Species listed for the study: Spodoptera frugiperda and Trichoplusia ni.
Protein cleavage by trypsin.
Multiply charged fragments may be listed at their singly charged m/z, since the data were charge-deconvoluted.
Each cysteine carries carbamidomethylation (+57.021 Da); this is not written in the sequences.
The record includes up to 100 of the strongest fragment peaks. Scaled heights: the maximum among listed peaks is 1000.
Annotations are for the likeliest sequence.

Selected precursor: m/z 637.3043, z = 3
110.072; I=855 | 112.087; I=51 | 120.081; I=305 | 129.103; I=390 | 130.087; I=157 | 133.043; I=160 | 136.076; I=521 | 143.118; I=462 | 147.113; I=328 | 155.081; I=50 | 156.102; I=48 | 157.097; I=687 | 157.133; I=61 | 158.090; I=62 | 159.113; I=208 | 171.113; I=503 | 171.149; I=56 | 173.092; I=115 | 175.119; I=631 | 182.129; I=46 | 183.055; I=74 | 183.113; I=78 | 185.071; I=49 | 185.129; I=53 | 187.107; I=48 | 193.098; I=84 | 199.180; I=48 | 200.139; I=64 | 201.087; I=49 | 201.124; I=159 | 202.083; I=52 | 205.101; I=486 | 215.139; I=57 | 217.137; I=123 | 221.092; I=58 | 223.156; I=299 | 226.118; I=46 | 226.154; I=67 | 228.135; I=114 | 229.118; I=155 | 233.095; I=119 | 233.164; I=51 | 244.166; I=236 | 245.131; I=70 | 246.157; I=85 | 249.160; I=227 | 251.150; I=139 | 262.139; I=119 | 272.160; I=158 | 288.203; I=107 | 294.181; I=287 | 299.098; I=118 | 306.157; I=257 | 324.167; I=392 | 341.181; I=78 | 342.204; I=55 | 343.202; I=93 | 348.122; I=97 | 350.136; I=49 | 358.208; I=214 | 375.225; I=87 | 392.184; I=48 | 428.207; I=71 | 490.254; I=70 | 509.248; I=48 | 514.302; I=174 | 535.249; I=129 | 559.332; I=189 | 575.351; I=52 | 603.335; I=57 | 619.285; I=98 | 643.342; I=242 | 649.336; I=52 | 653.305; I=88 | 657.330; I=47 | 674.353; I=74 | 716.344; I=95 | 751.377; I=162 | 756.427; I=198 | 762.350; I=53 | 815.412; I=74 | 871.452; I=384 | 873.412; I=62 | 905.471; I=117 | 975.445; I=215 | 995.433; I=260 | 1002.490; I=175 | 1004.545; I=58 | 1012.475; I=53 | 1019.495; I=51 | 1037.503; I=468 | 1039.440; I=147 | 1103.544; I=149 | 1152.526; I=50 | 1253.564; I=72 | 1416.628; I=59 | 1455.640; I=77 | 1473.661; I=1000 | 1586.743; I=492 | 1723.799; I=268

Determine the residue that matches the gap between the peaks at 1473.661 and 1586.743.
Gap of 113.082 observed, consistent with residue mass 113.084 for leucine or isoleucine (L/I).

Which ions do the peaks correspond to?
110.072 H immonium; 112.087 R-NH3 immonium; 120.081 F immonium; 136.076 Y immonium; 158.090 y1-NH3; 159.113 a2; 175.119 y1; 187.107 b2; 306.157 b3-H2O; 324.167 b3; 350.136 int(DFS); 428.207 b8-H2O++; 559.332 y4; 657.330 b6; 674.353 y5; 873.412 b8; 1019.495 y8-H2O; 1037.503 y8; 1152.526 y9; 1253.564 y10; 1416.628 y11; 1455.640 y12-H2O; 1473.661 y12; 1586.743 y13; 1723.799 y14

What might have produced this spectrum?
SVHIGYTDFSEDEVRR
Estimated confidence: 99%
Close rivals: none

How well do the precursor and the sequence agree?
The mass error is -2.9 ppm, as the calculated m/z is 637.3061.

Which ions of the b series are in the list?
b2, b3, b6 and b8.